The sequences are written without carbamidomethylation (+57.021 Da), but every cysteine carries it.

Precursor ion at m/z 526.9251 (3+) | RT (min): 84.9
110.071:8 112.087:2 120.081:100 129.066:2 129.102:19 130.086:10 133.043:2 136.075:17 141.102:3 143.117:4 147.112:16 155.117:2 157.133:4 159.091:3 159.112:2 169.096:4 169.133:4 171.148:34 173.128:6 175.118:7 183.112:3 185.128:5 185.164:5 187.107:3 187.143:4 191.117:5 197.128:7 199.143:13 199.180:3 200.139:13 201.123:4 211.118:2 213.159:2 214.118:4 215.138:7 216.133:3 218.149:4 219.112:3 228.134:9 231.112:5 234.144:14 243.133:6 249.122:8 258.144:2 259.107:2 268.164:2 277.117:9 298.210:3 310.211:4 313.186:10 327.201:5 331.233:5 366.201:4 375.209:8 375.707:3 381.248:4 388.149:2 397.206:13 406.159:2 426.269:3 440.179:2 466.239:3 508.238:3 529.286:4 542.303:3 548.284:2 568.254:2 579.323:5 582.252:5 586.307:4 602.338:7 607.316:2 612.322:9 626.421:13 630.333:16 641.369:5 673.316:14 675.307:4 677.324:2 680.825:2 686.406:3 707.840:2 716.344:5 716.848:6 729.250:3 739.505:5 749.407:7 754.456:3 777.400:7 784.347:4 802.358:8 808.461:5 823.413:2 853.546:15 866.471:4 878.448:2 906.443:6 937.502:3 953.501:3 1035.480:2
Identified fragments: y(1) +K at 147.112, y(2) +S at 234.144, y(3) +Y at 397.206, y(5) +FE at 673.316, y(6) +E at 802.358, y(11)++ at 680.825, y(12)++ +A at 716.344, b(2) +FA at 219.112, b(3) +R at 375.209, b(5) +PG at 529.286, b(6) +T at 630.333, b(7) +F at 777.400, b(8) +E at 906.443, y(1)-H2O at 129.102, y(1)-NH3 at 130.086, y(2)-H2O at 216.133, y(4)-H2O at 508.238, y(6)-H2O at 784.347, b(6)-H2O at 612.322, a(2) at 191.117, a(6) at 602.338, a(7) at 749.407, a(8) at 878.448, int. TF-H2O at 231.112, int. TF at 249.122, int. FE-H2O at 259.107, int. FE at 277.117, int. EFE-H2O at 388.149, int. EFE at 406.159, int. FEY at 440.179, imm(R-NH3) at 112.087, imm(F) at 120.081, imm(Y) at 136.075, y(12)++ M+1 at 716.848
Top hit: FARPGTFEFEYSK [very strong, 99%]
Monoisotopic mass: 1577.7514 Da; Mass error: +1.3 ppm; Cleavages seen: 10 of 12; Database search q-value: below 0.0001; Protein match: Splicing factor proline/glutamine-rich (sfpq, A0A671YVS8); Residues: 466-478; Protein's organism: Sparus aurata; Precursor neutral mass: 1577.753 Da; Order not fixed by the main ion series: P4-G5, F9-E10

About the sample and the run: The sample material stems from Sparus aurata. Peptides were generated by digestion with trypsin. Data acquired on Q Exactive.